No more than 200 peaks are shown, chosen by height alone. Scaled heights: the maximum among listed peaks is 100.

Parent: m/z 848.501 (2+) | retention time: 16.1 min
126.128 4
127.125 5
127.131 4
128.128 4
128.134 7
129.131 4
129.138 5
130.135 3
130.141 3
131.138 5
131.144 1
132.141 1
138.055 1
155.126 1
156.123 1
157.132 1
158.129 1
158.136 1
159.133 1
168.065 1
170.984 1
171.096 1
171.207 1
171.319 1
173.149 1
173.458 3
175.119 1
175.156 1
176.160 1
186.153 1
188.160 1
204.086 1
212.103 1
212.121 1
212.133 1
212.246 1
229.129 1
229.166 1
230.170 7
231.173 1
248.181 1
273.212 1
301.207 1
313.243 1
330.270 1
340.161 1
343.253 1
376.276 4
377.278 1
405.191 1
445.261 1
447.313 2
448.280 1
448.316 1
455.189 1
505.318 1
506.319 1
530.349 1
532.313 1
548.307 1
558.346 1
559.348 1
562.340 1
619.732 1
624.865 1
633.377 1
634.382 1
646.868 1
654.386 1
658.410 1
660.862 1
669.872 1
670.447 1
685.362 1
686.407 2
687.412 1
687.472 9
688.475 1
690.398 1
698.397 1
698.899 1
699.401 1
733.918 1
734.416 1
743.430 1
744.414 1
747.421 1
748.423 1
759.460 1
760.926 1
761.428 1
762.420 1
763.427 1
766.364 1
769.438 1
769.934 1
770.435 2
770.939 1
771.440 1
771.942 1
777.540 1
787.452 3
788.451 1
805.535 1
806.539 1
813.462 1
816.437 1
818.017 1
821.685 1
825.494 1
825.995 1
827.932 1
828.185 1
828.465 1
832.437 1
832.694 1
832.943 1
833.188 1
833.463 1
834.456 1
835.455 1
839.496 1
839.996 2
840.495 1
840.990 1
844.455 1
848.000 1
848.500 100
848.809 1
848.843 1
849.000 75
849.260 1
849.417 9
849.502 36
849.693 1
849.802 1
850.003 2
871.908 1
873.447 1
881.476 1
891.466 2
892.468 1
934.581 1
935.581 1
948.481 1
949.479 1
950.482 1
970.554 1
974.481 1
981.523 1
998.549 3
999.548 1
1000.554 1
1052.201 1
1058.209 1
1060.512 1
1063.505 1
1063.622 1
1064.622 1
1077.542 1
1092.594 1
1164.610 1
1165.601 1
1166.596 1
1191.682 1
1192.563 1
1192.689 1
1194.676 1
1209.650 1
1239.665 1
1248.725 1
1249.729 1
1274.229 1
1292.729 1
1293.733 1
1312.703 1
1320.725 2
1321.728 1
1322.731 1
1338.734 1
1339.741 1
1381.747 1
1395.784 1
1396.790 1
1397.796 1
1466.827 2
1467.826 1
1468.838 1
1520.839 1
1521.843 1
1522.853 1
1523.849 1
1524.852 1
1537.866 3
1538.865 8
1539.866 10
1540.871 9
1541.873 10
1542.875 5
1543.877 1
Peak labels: 126.128: reporter ion | 127.125: reporter ion | 127.131: reporter ion | 128.128: reporter ion | 128.134: reporter ion | 129.131: reporter ion | 129.138: reporter ion | 130.135: reporter ion | 130.141: reporter ion | 131.138: reporter ion | 131.144: reporter ion | 132.141: reporter ion iso1 | 230.170: cleaved tag | 231.173: cleaved tag iso1 | 273.212: a1 | 301.207: b1 | 376.276: y1 | 377.278: y1 iso1 | 448.280: b2 | 505.318: y2 | 506.319: y2 iso1 | 532.313: b5^2 | 624.865: y6^2 | 633.377: y3 | 634.382: y3 iso1 | 660.862: b7^2 | 698.397: y7^2 | 698.899: y7^2 iso1 | 699.401: y7^2 iso2 | 744.414: y4-H2O | 762.420: y4 | 763.427: y4 iso1 | 777.540: a3 | 805.535: b3 | 806.539: b3 iso1 | 839.496: parent-H2O^2 | 839.996: parent-H2O^2 iso1 | 840.495: parent-H2O^2 iso2 | 840.990: parent-H2O^2 iso3 | 848.500: parent^2 | 849.000: parent^2 iso1 | 849.502: parent^2 iso2 | 850.003: parent^2 iso3 | 873.447: y5-H2O | 891.466: y5 | 892.468: y5 iso1 | 934.581: b4 | 935.581: b4 iso1 | 1063.622: b5 | 1064.622: b5 iso1 | 1191.682: b6 | 1192.689: b6 iso1 | 1248.725: y6 | 1249.729: y6 iso1 | 1292.729: a7 | 1293.733: a7 iso1 | 1320.725: b7 | 1321.728: b7 iso1 | 1322.731: b7 iso2 | 1395.784: y7 | 1396.790: y7 iso1 | 1397.796: y7 iso2
Candidate: [TMT6plex]-AFK[TMT6plex]EEQEK[TMT6plex] - 99%
Mods: a TMT 6/10/11-plex tag on the N-terminus, a TMT 6/10/11-plex tag on K3 and a TMT 6/10/11-plex tag on K8; Elemental formula: C68[13C]12H129N14[15N]3O22; Bond coverage: 7 of 7; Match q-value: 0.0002; From protein: Cilia- and flagella- associated protein 210 (CFAP210, Q0VFZ6); Taxon: Homo sapiens; Stretches of unproven order: none

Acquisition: Sample organism: Homo sapiens. The sample: material: sperm from semen; clinical group: normal. Protease for the digest: trypsin. Spectra from Orbitrap Fusion, fragmentation method HCD.